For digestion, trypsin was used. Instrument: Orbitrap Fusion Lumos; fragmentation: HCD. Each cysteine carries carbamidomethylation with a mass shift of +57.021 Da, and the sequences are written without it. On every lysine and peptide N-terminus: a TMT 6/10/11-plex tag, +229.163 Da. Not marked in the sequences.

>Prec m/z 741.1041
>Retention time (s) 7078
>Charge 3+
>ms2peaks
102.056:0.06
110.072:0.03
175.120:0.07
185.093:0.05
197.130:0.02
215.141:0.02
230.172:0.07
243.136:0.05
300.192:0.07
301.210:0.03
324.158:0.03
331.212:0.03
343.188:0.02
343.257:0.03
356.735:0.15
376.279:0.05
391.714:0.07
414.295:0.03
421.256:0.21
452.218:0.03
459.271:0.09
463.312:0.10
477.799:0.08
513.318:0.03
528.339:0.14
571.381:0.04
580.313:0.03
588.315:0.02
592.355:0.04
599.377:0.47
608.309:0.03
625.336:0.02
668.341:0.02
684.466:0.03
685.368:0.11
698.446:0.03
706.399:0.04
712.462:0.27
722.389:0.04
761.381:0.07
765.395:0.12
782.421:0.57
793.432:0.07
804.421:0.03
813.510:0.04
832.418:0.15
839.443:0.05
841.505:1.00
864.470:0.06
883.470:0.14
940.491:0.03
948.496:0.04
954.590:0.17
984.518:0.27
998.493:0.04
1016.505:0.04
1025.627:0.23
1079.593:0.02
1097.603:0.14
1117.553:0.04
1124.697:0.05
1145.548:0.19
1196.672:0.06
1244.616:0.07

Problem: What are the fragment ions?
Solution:
* 175.120 = y1+ +R
* 331.212 = y3+ +GV
* 459.271 = y4+ +Q
* 588.315 = y5+ +E
* 685.368 = y6+ +P
* 343.188 = y6++
* 782.421 = y7+ +P
* 391.714 = y7++
* 883.470 = y8+ +T
* 984.518 = y9+ +T
* 1097.603 = y10+ +L
* 1196.672 = y11+ +V
* 301.210 = b1+ +A
* 414.295 = b2+ +L
* 528.339 = b3+ +N
* 599.377 = b4+ +A
* 712.462 = b5+ +L
* 841.505 = b6+ +E
* 954.590 = b7+ +L
* 1025.627 = b8+ +A
* 1124.697 = b9+ +V
* 668.341 = y6-NH3+
* 765.395 = y7-NH3+
* 1079.593 = y10-H2O+
* 571.381 = a4+
* 684.466 = a5+
* 813.510 = a6+
* 197.130 = internal LT-H2O
* 215.141 = internal LT
* 243.136 = internal LE
* 324.158 = internal PPE
* 452.218 = internal PPEQ
* 608.309 = internal PPEQGV
* 102.056 = imm(E)
* 230.172 = tag ion

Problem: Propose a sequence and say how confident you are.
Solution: ALNALELAVLTTPPEQGVR (confidence 99%)

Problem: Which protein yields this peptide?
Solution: Replication-associated recombination protein A (Dhaf_3583, B8FQR3), residues 212 to 230.

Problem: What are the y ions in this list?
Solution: y1, y3, y4, y5, y6, y7, y8, y9, y10 and y11.

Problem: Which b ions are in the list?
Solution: b1, b2, b3, b4, b5, b6, b7, b8 and b9.